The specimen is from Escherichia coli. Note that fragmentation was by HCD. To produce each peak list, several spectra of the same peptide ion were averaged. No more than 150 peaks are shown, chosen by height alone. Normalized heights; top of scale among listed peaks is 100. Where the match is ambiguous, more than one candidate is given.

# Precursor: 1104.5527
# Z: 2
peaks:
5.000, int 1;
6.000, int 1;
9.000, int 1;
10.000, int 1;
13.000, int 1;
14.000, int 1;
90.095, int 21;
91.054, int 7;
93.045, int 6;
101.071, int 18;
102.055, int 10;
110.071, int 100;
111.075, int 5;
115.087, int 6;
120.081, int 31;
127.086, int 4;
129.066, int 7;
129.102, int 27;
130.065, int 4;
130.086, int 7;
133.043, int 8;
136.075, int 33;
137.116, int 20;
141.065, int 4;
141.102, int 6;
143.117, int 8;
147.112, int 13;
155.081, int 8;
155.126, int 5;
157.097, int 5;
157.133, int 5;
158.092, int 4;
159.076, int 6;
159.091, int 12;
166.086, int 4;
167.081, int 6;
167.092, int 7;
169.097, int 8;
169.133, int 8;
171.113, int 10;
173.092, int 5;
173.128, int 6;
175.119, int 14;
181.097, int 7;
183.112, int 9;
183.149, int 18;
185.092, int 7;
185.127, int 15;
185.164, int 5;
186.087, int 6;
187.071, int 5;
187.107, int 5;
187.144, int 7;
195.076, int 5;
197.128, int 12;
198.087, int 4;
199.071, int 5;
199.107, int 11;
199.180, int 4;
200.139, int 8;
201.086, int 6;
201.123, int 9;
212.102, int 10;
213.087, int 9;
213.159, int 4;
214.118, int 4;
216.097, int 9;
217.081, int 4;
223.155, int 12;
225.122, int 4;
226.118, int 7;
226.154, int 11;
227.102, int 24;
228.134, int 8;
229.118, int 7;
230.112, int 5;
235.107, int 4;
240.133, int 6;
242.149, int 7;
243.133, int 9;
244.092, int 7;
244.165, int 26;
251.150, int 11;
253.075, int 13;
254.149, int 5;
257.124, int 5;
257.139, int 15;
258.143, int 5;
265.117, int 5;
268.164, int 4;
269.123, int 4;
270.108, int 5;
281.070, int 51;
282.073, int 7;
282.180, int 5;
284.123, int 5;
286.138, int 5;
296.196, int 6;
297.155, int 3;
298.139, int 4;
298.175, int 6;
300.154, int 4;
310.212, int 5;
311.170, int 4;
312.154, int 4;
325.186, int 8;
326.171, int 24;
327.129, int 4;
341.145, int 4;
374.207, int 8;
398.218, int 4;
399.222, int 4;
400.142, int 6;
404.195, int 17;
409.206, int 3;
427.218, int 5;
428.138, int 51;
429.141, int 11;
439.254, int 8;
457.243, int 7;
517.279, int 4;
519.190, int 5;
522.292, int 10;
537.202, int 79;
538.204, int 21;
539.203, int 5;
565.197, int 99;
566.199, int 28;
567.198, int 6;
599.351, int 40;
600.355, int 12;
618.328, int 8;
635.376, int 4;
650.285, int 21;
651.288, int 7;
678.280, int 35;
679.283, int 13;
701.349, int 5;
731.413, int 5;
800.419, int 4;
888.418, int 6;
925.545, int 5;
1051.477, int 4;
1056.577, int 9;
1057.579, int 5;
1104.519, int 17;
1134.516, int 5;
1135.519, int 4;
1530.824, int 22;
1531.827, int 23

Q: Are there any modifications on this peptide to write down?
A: Yes, the peptide has cyclised carbamidomethylation on C1 and carbamidomethylation on C16.

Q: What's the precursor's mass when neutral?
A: The expression (m/z − 1.00728) × 2 evaluates to 2207.091 Da.

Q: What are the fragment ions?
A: y1+ at 147.112, y2+ at 244.165, y3+ at 404.195, y4+ at 517.279, y5+ at 618.328, y6+ at 731.413, y9+ at 1056.577, y13+ at 1530.824, b2+ at 281.070, b3+ at 428.138, b4+ at 565.197, b5+ at 678.280, b7+ at 888.418, b8+ at 1051.477, y1-H2O+ at 129.102, y1-NH3+ at 130.086, y2-H2O+ at 226.154, b9-H2O+ at 1134.516, a2+ at 253.075, a3+ at 400.142, a4+ at 537.202, a5+ at 650.285, PEV internal at 326.171, PIY internal at 374.207, FHL internal at 398.218, TPEV internal at 427.218, PEVL internal at 439.254, PIYTPE internal at 701.349, immonium E at 102.055, immonium H at 110.071, immonium F at 120.081, immonium C(cam) at 133.043, immonium Y at 136.075, immonium H isotope at 111.075, b2+ isotope at 282.073, b3+ isotope at 429.141, a4+ isotope at 538.204, a4+ 2nd isotope at 539.203, b4+ isotope at 566.199, b4+ 2nd isotope at 567.198, a5+ isotope at 651.288, b5+ isotope at 679.283, y9+ isotope at 1057.579, b9-H2O+ isotope at 1135.519, y13+ isotope at 1531.827

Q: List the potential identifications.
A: C[Pyro-carbamidomethyl]HFHLPIYTPEVLTLC[Carbamidomethyl]PK (confidence 0.99)

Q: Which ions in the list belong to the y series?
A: y1, y2, y3, y4, y5, y6, y9 and y13.